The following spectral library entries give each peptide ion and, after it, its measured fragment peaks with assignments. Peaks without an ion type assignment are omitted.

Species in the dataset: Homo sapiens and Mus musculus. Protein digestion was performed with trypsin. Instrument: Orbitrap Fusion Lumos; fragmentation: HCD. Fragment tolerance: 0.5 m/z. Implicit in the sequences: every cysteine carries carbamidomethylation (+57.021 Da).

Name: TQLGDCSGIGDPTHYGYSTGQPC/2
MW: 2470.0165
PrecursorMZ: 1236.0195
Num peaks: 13
179.2 113 y1
230.3 144 b2
276.3 999 y2
343.3 45 b3
386.3 23 y3-H2O
400.3 17 b4
404.3 26 y3
515.4 36 b5
516.4 16 b5 13C
562.4 40 y5
649.3 27 y6
1227.3 29 precursor-H2O++
1367.7 23 y12
Estimated confidence: 0.99

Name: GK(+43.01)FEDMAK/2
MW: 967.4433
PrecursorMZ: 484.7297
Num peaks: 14
120.2 282 imm F
129.2 262 y1-H2O
147.2 223 y1
201.1 130 a2 or y2-NH3
212.3 187 b2-NH3
229.3 248 b2
349.3 89 y3
359.3 86 b3-NH3
370.9 316 y6++
593.3 337 y5
594.3 127 y5 13C
740.4 999 y6
741.5 300 y6 13C
751.4 831 b6
Estimated confidence: 0.90